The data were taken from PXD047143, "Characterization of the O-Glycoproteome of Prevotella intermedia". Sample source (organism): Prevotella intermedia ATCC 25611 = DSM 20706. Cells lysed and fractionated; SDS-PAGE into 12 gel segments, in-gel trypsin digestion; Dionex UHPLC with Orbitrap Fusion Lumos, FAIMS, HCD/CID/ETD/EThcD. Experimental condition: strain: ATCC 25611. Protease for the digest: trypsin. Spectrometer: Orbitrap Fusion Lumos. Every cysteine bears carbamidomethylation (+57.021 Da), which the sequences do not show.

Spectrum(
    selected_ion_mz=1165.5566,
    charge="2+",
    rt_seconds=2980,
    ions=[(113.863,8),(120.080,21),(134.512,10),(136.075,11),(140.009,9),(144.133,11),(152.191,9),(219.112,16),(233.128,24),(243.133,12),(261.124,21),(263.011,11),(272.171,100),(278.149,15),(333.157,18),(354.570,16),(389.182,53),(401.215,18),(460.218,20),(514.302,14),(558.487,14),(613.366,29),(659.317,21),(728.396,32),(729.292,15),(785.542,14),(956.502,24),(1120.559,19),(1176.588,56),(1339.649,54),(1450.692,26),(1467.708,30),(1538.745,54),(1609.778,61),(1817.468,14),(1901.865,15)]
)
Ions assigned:
  120.080 immonium F
  136.075 immonium Y
  219.112 b2
  233.128 internal PY-CO
  243.133 internal IE
  261.124 internal PY
  272.171 y2
  333.157 b3
  389.182 internal PYQ
  401.215 y3
  460.218 internal PYQA
  514.302 y4
  613.366 y5
  659.317 internal PYQAAQ
  728.396 y6
  956.502 y8
  1176.588 y10
  1339.649 y11
  1450.692 y12-NH3
  1467.708 y12
  1538.745 y13
  1609.778 y14
Candidates, best first: {"FANPYQAAQYGYIDDVIEPR": "almost certain, 99%"}
Molecular formula: C107H152N26O33
Calculated mass: 2329.1015 Da
Error: -1.2 ppm
Bond coverage: 13 of 19
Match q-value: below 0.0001
Neutral mass: 2329.099 Da
Order not shown by the fragments: F1-A2, P4-Q6, G11-Y12, I13-D14, P19-R20